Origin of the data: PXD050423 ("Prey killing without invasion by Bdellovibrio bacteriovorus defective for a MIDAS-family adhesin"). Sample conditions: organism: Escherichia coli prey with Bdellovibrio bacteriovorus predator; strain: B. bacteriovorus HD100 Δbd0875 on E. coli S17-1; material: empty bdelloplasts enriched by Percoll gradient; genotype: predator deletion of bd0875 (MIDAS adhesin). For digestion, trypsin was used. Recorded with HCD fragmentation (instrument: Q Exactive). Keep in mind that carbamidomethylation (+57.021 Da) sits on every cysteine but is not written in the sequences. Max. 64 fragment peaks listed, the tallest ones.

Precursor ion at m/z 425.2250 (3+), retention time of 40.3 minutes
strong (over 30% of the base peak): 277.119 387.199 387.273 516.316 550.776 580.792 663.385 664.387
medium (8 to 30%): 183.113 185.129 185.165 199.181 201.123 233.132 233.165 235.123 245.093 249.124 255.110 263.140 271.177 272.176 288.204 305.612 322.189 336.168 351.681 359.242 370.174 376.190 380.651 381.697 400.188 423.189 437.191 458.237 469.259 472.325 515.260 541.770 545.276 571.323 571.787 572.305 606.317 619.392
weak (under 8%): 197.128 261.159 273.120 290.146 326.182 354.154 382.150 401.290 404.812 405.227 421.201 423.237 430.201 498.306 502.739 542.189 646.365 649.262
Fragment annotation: b2 185.129 | a3 271.177 | y2 288.204 | y6++ 381.697 | y3 401.290 | y7-NH3++ 430.201 | y9++ 545.276 | y10-H2O++ 571.787 | y10++ 580.792
Putative peptide: LANVNPPELLR + a calcium ion in place of two protons (+37.947 Da) (site open)
Confidence: 0.40
Other possibilities: none close